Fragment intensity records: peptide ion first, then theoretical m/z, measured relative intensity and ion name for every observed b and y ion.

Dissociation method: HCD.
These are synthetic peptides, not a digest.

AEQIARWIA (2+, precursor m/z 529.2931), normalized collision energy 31
<peaks>
616.357 (int. 1000) "y5+"
729.441 (int. 890) "y6+"
857.499 (int. 880) "y7+"
855.447 (int. 650) "b7+"
669.368 (int. 540) "b6+"
201.087 (int. 520) "b2+"
329.146 (int. 440) "b3+"
545.319 (int. 220) "y4+"
335.188 (int. 120) "b6++"
968.531 (int. 120) "b8+"
203.139 (int. 90) "y2+"
428.227 (int. 50) "b7++"
442.230 (int. 40) "b4+"
986.542 (int. 30) "y8+"
513.267 (int. 20) "b5+"
</peaks>

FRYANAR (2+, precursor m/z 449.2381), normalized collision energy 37
<peaks>
594.299 (int. 1000) "y5+"
175.119 (int. 680) "y1+"
652.320 (int. 390) "b5+"
431.236 (int. 370) "y4+"
304.177 (int. 250) "b2+"
538.277 (int. 190) "b4+"
360.199 (int. 110) "y3+"
723.357 (int. 110) "b6+"
246.156 (int. 80) "y2+"
467.240 (int. 70) "b3+"
375.704 (int. 50) "y6++"
</peaks>

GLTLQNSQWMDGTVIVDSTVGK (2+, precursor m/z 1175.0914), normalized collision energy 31
<peaks>
705.378 (int. 1000) "y7+"
272.160 (int. 880) "b3+"
818.462 (int. 720) "y8+"
606.309 (int. 690) "y6+"
1075.599 (int. 690) "y11+"
491.282 (int. 650) "y5+"
1507.746 (int. 640) "y14+"
1321.667 (int. 620) "y13+"
1190.626 (int. 580) "y12+"
204.134 (int. 520) "y2+"
303.203 (int. 380) "y3+"
385.245 (int. 250) "b4+"
917.530 (int. 250) "y9+"
1028.516 (int. 220) "b9+"
404.250 (int. 210) "y4+"
171.113 (int. 200) "b2+"
1722.837 (int. 200) "y16+"
1836.880 (int. 160) "y17+"
</peaks>

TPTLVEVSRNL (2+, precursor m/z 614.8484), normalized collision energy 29
<peaks>
816.457 (int. 1000) "y7+"
717.389 (int. 930) "y6+"
1030.589 (int. 400) "y9+"
564.325 (int. 390) "y10++"
929.541 (int. 380) "y8+"
199.108 (int. 350) "b2+"
588.346 (int. 330) "y5+"
413.239 (int. 320) "b4+"
489.278 (int. 270) "y4+"
300.155 (int. 200) "b3+"
512.308 (int. 190) "b5+"
549.301 (int. 100) "b10++"
641.350 (int. 90) "b6+"
402.246 (int. 70) "y3+"
246.145 (int. 50) "y2+"
492.280 (int. 40) "b9++"
983.552 (int. 40) "b9+"
408.732 (int. 30) "y7++"
740.419 (int. 30) "b7+"
1127.642 (int. 30) "y10+"
132.102 (int. 20) "y1+"
359.198 (int. 20) "y6++"
515.798 (int. 20) "y9++"
1097.595 (int. 20) "b10+"
465.274 (int. 10) "y8++"
827.451 (int. 10) "b8+"
</peaks>